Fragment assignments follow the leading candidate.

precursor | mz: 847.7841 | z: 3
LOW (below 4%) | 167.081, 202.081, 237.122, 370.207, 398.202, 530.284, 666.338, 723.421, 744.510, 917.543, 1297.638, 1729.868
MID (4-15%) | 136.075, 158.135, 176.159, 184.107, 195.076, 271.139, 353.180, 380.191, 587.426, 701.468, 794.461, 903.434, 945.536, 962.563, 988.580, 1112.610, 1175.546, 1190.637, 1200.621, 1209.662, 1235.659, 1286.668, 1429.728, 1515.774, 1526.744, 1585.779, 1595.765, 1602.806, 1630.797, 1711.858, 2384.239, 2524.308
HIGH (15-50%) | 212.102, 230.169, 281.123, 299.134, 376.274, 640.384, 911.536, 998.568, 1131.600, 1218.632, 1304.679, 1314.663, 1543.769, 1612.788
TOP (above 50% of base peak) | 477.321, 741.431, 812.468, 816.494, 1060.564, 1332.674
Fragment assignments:
y1 +K(+229.16) 376.274
y2 +T 477.321
y3 +Y 640.384
y4 +T 741.431
y5 +A 812.468
y6 +V 911.536
y7 +S 998.568
y8 +N 1112.610
y9 +P 1209.662
b1 +(+229.16)-K(+229.16) 587.426
b2 +N 701.468
b3 +D 816.494
b4 +E 945.536
b5 +D 1060.564
b6 +A 1131.600
b7 +S 1218.632
b8 +N 1332.674
b9 +P 1429.728
b10 +N 1543.769
b11 +S 1630.797
b12 +V 1729.868
y4-H2O 723.421
y5-H2O 794.461
b7-H2O 1200.621
b8-H2O 1314.663
b10-NH3 1526.744
b11-H2O 1612.788
b12-H2O 1711.858
a4 917.543
a7 1190.637
a8 1304.679
a10 1515.774
a11 1602.806
internal NP-CO 184.107
internal SN 202.081
internal NP 212.102
internal SNP-H2O 281.123
internal SNP 299.134
internal PNSV 398.202
Imm-Y 136.075
tag ion 230.169
Call: (+229.16)-K(+229.16)NDEDASNPNSVATYTK(+229.16)
Confidence: 0.99
PTMs: a TMT 6/10/11-plex tag on the N-terminus, a TMT 6/10/11-plex tag on K1 and a TMT 6/10/11-plex tag on K17; Monoisotopic mass: 2540.3327 Da; Mass error: -0.9 ppm; Explained intensity: 89%; Bond coverage: 16 of 16; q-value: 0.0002; Source protein: Integrin alpha-2 domain-containing protein (NEMVEDRAFT_v1g238305, A7RHH6); Position in protein: 174-190; Measured neutral mass: 2540.330 Da; Residues the ladder does not order: none

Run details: The sample material stems from Nematostella vectensis. Sample conditions: material: decellularized mesoglea (extracellular matrix). Proteins were proteolysed with trypsin. Spectra from Q Exactive.